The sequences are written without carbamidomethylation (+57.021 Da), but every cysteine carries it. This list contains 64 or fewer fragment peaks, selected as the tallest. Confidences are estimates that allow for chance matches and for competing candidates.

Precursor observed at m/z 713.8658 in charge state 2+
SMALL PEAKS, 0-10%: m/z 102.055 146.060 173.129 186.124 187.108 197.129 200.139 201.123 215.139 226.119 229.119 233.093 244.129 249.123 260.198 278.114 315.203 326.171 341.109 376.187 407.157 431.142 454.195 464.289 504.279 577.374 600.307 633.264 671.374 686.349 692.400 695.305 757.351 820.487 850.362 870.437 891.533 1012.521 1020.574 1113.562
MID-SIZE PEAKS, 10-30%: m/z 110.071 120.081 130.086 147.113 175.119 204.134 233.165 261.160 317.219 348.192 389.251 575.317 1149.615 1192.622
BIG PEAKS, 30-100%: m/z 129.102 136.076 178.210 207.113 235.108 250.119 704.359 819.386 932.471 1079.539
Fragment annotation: y3 +KGG (261.160), y4 +N[+0.9840] (376.187), y7 +TAR (704.359), y8 +D (819.386), y9 +I (932.471), y11 +FL (1192.622), b2 +SF (235.108), y3-NH3 (244.129), y7-H2O (686.349), a2 (207.113), imm. F (120.081)
Match: SFFLIDTARN[+0.9840]KGG [0.55]; or SFLFIDTARN[+0.9840]KGG [0.35]
These differ by one swap of neighbours.
Measured neutral mass: 1425.717 Da

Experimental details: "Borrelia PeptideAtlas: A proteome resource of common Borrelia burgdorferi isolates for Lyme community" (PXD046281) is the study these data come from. Sample species: Borreliella burgdorferi. The sample: run type: fraction series; strain: B31-5A4; extract: total proteome, high pH reversed-phase fractionation; fraction: fraction 13.